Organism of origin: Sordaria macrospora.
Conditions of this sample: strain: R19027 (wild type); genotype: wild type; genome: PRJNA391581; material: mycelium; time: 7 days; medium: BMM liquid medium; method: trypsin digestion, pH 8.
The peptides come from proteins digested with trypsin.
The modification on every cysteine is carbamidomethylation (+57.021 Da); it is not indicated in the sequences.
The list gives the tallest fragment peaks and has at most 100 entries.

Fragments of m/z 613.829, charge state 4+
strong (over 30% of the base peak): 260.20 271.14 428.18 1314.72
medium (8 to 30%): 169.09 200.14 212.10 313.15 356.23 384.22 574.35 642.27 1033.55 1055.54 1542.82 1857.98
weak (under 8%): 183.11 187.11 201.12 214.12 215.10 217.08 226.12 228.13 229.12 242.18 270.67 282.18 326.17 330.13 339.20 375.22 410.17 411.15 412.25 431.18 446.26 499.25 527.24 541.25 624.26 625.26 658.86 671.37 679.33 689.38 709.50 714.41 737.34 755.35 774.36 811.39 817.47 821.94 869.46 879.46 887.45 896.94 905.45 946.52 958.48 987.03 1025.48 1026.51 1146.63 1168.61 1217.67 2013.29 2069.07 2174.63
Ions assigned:
m/z 260.20: y2 +LK
m/z 375.22: y3 +D
m/z 446.26: y4 +A
m/z 574.35: y5 +K
m/z 689.38: y6 +D
m/z 817.47: y7 +K
m/z 946.52: y8 +E
m/z 1033.55: y9 +S
m/z 1146.63: y10 +L
m/z 1217.67: y11 +A
m/z 1314.72: y12 +P
m/z 714.41: y13^2+ +L
m/z 1542.82: y14 +D
m/z 1857.98: y17 +TDV
m/z 2069.07: y19 +PN
m/z 271.14: b3 +GVN
m/z 384.22: b4 +L
m/z 811.39: b8
m/z 1025.48: b10 +VD
m/z 242.18: y2-H2O
m/z 671.37: y6-H2O
m/z 1026.51: y19-NH3^2+
m/z 679.33: b7-NH3
m/z 356.23: a4
m/z 183.11: int LS-H2O
m/z 187.11: int DV-CO
m/z 200.14: int KA
m/z 201.12: int LS
m/z 212.10: int PN
m/z 214.12: int VN
m/z 215.10: int DV
m/z 217.08: int TD
m/z 228.13: int NL
m/z 229.12: int DL
m/z 282.18: int LPA
m/z 313.15: int PNT
m/z 326.17: int DLP
m/z 330.13: int DVD
m/z 428.18: int PNTD
m/z 431.18: int TDVD
m/z 527.24: int PNTDV
m/z 642.27: int PNTDVD
Matches: {"GVNLPNTDVDLPALSEKDKADLK": 0.99}
Modifications: none | Backbone bonds with an ion: 17 of 22 | Protein match: Pyruvate kinase (SMACR_04927, A0A8S8ZME6) | Organism: Sordaria macrospora | Measured neutral mass: 2451.287 Da